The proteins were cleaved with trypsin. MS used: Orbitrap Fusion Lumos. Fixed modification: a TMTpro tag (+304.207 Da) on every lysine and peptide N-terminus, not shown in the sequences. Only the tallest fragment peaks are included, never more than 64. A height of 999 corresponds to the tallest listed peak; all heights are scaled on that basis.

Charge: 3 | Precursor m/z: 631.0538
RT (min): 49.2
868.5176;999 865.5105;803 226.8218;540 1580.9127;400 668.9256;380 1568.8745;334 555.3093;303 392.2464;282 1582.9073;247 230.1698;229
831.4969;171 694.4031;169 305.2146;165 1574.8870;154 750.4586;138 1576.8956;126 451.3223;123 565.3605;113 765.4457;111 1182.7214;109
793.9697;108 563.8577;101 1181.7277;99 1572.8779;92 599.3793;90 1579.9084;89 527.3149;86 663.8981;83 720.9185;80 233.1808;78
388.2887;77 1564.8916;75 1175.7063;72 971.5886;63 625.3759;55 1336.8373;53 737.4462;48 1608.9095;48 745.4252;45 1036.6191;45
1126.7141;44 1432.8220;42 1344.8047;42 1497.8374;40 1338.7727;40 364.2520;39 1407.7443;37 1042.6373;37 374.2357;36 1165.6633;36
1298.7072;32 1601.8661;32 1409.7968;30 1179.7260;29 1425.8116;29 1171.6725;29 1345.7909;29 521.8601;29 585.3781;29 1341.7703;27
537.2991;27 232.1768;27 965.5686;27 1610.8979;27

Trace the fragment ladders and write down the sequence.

A neutral mass of 1890.140 Da follows from the precursor at m/z 631.0538 with charge 3+.

Starting from water plus a proton (19.018), the y series reads from the C-terminus:
y1 451.3223: +432.3045 = K(+304.21)
y2 565.3605: +114.0382 = N
y3 694.4031: +129.0426 = E
y4 1126.7141: +432.3110 = K(+304.21)
y6 1336.8373: +210.1232 = a gap, perhaps L/I + P
From the last y ion to the whole peptide (MH+): 554.31 = a gap, perhaps S + Y, after taking off the terminal +304.21

b ions: N-terminus first, starting mass one proton (1.007):
b1 392.2464: +391.2391 = S with the terminal +304.21
b2 555.3093: +163.0629 = Y
b4 765.4457: +210.1364 = a gap, perhaps L/I + P

That gives SY(210.1364 Da)KENK; these steps do not settle the rest.

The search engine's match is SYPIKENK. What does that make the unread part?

PI accounts for the 210.1364 gap (calc. 210.137).
Its calculated mass is 1890.140 Da, and the precursor gives 1890.140.

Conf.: very strong, 99%
Peak assignments: cleaved tag (305.2146) | a1 (364.2520) | b1 (392.2464) | y1 (451.3223) | a2 (527.3149) | b2-H2O (537.2991) | b2 (555.3093) | y4++ (563.8577) | y2 (565.3605) | b5++ (599.3793) | p-NH3+++ (625.3759) | b6++ (663.8981) | y6++ (668.9256) | y3 (694.4031) | b7++ (720.9185) | a4 (737.4462) | y7++ (750.4586) | b4 (765.4457) | y4 (1126.7141) | b5-H2O (1179.7260) | y6 (1336.8373)